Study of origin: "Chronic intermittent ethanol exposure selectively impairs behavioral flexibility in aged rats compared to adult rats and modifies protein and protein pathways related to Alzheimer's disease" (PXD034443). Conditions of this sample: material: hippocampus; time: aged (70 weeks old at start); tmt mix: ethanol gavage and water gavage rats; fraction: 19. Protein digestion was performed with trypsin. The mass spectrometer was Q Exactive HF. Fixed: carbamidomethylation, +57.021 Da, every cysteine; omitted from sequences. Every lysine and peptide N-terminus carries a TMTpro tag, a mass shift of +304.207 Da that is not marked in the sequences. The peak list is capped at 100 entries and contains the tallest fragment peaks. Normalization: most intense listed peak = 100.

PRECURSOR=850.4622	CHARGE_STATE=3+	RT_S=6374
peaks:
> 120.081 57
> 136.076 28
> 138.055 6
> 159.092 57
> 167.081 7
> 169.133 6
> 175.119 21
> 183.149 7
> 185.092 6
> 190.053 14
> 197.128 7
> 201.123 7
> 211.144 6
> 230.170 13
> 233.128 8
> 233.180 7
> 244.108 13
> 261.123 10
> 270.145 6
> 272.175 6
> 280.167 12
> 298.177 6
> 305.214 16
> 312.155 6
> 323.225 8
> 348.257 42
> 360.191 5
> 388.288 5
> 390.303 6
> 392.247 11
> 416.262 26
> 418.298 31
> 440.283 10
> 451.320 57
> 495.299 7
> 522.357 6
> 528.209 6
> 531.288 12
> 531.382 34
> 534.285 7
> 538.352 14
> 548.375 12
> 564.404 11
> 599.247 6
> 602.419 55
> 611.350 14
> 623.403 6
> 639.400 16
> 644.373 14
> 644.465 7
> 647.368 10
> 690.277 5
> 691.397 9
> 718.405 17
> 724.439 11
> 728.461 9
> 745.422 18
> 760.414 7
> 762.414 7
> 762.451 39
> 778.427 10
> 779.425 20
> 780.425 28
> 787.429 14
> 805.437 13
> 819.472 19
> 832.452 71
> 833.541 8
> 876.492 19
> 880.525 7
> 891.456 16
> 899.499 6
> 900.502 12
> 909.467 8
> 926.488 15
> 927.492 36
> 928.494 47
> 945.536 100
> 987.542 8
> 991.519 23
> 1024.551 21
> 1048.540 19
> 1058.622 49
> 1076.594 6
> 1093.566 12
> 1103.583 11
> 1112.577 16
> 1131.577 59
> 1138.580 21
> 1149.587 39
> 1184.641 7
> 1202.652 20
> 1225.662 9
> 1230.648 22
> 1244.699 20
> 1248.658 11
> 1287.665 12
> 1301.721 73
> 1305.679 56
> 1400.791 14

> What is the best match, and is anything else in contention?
{"ILACGGDGTVGWILSTLDQLR": "99%"}

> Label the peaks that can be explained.
945.536: y8 | 1301.721: y11 | 832.452: y7 | 1131.577: b9-H2O | 159.092: imm. W | 1305.679: b11 | 602.419: b3 | 1058.622: y9 | 1149.587: b9 | 762.451: b4 | 531.382: b2 | 418.298: b1 | 416.262: y3 | 991.519: b7 | 1230.648: b10-H2O | 175.119: y1 | 1244.699: y10 | 819.472: b5 | 876.492: b6 | 1048.540: b8 | 745.422: y6 | 305.214: cleaved tag | 644.373: y5 | 1400.791: y12 | 244.108: internal-GW | 531.288: y4 | 1287.665: b11-H2O | 1248.658: b10 | 201.123: internal-TV | 390.303: a1

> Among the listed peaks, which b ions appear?
b1, b2, b3, b4, b5, b6, b7, b8, b9, b10 and b11.

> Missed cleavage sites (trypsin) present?
It has none.

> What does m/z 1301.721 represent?
m/z 1301.721 represents y11, namely the last 11 residues (GWILSTLDQLR), charge 1+.